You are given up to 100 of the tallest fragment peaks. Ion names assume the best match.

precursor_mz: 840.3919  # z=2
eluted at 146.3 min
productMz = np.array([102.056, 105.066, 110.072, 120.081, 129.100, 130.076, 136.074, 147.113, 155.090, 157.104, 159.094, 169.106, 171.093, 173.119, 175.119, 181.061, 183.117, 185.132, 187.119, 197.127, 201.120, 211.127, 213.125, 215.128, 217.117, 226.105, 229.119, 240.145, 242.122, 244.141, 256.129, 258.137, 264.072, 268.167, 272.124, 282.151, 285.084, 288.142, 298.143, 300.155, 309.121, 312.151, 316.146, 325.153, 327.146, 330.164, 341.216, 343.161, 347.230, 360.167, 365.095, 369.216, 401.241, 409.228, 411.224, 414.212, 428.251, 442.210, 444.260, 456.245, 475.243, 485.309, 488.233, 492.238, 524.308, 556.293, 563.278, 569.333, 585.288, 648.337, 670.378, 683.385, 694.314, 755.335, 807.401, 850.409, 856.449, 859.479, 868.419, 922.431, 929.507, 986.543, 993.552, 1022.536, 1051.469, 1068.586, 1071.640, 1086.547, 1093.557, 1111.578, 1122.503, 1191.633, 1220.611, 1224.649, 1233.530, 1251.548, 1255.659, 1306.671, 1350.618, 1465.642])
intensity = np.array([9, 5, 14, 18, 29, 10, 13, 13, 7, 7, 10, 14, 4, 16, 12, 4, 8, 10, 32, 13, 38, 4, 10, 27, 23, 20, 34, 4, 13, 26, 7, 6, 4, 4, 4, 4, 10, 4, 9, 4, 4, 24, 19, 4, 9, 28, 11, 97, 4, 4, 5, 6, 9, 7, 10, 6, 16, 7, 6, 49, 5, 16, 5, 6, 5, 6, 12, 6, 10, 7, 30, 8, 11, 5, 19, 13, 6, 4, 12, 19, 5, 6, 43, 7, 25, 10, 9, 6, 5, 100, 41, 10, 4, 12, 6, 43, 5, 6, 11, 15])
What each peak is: y(1) +R = 175.12, y(3) +WM = 492.24, y(4) +A = 563.28, y(5) +M = 694.31, y(6) +L = 807.40, y(7) +D = 922.43, y(8) +E = 1051.47, y(9) +A = 1122.50, y(10) +E = 1251.55, y(11) +V = 1350.62, y(12) +D = 1465.64, b(3) +LTD = 330.16, y(10)-H2O = 1233.53, b(2)-H2O = 197.13, b(3)-H2O = 312.15, b(4)-H2O = 411.22, int. VEA = 300.16, imm(E) = 102.06, imm(W) = 159.09
Sequence: LTDVEAEDLMAWMR - 0.99
Modified residues: none | Monoisotopic mass: 1678.7695 Da | Intensity explained: 23% | Neutral mass: 1678.769 Da
Looks chimeric with: DLNLLPASWPESLPK/2 at m/z 840.45, with y(1) = 147.11, b(2) = 229.12, b(3) = 343.16, b(4) = 456.25, b(5) = 569.33, y(6) = 670.38, y(10) = 1111.58

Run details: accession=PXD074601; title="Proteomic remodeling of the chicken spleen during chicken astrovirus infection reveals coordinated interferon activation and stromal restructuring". Sample source (organism): Gallus gallus. Sample details: strain: specific-pathogen-free White Leghorn; material: spleen; time: 4 days post-infection. The proteins had been digested by trypsin. Instrument | Q Exactive.